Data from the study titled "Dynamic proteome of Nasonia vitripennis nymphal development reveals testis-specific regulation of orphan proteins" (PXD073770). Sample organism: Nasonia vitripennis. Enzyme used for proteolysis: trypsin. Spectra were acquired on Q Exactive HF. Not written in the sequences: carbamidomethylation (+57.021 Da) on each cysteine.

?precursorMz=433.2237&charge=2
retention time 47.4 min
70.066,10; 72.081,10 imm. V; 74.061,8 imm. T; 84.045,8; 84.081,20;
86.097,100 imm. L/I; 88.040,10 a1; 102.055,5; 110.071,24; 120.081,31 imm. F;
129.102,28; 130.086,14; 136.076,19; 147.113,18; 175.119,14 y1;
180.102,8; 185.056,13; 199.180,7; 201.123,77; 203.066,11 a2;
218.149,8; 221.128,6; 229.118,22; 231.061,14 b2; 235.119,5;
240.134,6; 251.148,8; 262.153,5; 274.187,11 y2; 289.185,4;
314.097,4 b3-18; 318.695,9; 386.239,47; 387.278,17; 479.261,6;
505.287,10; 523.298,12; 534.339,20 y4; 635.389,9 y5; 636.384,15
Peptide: DDTFIVR
ID confidence: very high, 99%
Error: -1.5 ppm; Matched intensity: 36%; Taxon: Nasonia vitripennis; Neutral mass: 864.433 Da